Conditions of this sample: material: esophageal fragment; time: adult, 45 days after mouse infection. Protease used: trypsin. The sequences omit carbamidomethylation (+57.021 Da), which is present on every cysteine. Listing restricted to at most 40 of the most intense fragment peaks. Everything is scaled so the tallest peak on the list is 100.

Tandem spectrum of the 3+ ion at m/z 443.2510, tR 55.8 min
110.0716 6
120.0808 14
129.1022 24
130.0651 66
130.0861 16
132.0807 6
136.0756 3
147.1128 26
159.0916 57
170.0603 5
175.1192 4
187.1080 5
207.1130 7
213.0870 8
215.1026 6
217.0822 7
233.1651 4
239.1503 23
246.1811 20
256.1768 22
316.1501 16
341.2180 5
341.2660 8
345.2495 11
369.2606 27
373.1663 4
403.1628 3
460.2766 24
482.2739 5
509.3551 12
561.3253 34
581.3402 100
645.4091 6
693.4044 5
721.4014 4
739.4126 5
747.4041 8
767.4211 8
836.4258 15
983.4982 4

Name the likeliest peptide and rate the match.
VRLPDWTDVVK
Confidence: 99%
Also possible: n/a

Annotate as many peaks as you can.
120.0808 is b2-17^2 | 129.1022 is y1-18 | 130.0861 is y1-17 | 147.1128 is y1 | 159.0916 is W immonium | 187.1080 is int DV-28 | 213.0870 is int PD | 215.1026 is int DV | 217.0822 is int TD | 239.1503 is b2-17 | 246.1811 is y2 | 256.1768 is b2 | 316.1501 is int TDV | 341.2660 is a3 | 345.2495 is y3 | 369.2606 is b3 | 403.1628 is int DWT | 460.2766 is y4 | 482.2739 is int RLPD | 561.3253 is y5 | 581.3402 is b5 | 747.4041 is y6 | 767.4211 is b6 | 983.4982 is b8

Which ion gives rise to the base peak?
At m/z 581.3402 the ion is b5, which denotes the first 5 residues (VRLPD), charge 1+.